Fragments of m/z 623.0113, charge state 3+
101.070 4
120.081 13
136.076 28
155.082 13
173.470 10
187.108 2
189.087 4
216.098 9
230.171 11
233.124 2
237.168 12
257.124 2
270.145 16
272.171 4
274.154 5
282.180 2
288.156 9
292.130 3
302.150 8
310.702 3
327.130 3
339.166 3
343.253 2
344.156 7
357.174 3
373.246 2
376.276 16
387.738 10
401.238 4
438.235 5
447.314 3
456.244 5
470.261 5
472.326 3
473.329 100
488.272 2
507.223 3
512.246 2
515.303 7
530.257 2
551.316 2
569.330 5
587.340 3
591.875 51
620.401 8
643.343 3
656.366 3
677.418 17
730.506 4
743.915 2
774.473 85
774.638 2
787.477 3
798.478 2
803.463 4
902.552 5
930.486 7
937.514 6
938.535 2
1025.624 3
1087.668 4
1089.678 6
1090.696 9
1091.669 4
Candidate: TSVISVSQQYPGFPK(+229.16)
Confidence in the match: very strong, 99%
Elemental formula: C83[13C]4H136N19[15N]O25; Theoretical neutral mass: 1866.0090 Da; Mass error: +1.6 ppm; Intensity explained: 70%; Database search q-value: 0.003; Protein match: FAS1 domain-containing protein (CHLRE_09g394200v5, A0A2K3DDA0); Location: 1000-1014; Taxon: Chlamydomonas reinhardtii; Measured neutral mass: 1866.012 Da; Residues whose order the peaks leave open: T1-S2, S7-Q9
Ions assigned:
Q immonium	101.070
F immonium	120.081
Y immonium	136.076
int. PG	155.082
int. SV	187.108
b2	189.087
int. SQ	216.098
whole tag	230.171
y2++	237.168
int. QQ	257.124
b3-H2O	270.145
b3	288.156
int. QY	292.130
int. PGF	302.150
y3++	310.702
int. SQQ	344.156
a4	373.246
y1	376.276
y5++	387.738
b4	401.238
b5-H2O	470.261
y2	473.329
b5	488.272
int. SQQY	507.223
b6-H2O	569.330
b6	587.340
y3	620.401
b7-H2O	656.366
y4	677.418
y5	774.473
b9	930.486

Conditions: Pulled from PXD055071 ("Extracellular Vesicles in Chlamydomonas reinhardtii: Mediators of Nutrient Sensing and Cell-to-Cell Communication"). This one is from Chlamydomonas reinhardtii. The study examines extracellular vesicles released by the green microalga Chlamydomonas reinhardtii at different growth stages and under nitrogen depletion. EV proteomes were compared across logarithmic growth, nitrogen depletion and plateau (stationary) stage cultures, each in triplicate. Recorded for this sample: material: extracellular vesicles from culture medium. Cleaved with trypsin. Precursors were fragmented using HCD; instrument: Orbitrap Fusion.